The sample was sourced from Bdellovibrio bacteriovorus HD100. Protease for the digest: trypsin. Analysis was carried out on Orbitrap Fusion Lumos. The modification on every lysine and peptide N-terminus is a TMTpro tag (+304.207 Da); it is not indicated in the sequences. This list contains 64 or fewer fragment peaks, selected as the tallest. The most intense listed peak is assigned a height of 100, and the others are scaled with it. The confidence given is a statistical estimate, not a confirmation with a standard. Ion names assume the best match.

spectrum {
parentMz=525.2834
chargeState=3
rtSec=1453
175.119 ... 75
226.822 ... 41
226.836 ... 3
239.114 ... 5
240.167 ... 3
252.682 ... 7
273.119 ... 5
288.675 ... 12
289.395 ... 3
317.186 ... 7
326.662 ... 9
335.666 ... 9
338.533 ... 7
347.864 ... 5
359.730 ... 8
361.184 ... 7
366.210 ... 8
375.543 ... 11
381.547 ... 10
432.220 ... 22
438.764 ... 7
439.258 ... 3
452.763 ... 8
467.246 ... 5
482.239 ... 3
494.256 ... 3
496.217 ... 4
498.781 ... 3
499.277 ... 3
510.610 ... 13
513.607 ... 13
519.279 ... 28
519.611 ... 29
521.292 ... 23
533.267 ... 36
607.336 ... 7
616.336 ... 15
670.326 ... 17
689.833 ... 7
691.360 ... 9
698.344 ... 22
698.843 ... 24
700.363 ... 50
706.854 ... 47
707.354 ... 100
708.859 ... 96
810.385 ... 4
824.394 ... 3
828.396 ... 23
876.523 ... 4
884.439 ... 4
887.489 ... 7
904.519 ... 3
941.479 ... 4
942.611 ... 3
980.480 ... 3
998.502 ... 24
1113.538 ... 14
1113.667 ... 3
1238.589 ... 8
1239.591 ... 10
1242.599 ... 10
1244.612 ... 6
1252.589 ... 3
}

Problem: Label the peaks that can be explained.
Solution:
175.119	y1
239.114	int(TH)
273.119	y2-NH3
288.675	b2^2
317.186	b3^2
326.662	y6-H2O^2
335.666	y6^2
361.184	y3
432.220	y4
452.763	b6^2
519.279	parent-H2O^3
519.611	parent-NH3^3
521.292	b7^2
533.267	y5
607.336	b9^2
616.336	b3-NH3
670.326	y6
691.360	b11-H2O^2
700.363	b11^2
810.385	y8-H2O
828.396	y8
876.523	a6
887.489	b6-NH3
904.519	b6
941.479	y9
998.502	y10
1113.538	y11

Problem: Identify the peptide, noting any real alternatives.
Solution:
  RDGIGTHTAADR (confidence 99%)

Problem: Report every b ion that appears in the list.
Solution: b2, b3, b6, b7, b9 and b11.

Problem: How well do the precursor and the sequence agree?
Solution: The calculated value is m/z 525.2837, and the resulting error is -0.6 ppm.

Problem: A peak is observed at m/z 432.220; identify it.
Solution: m/z: 432.220 | Ion: y4 | Description: the last 4 residues (AADR), charge 1+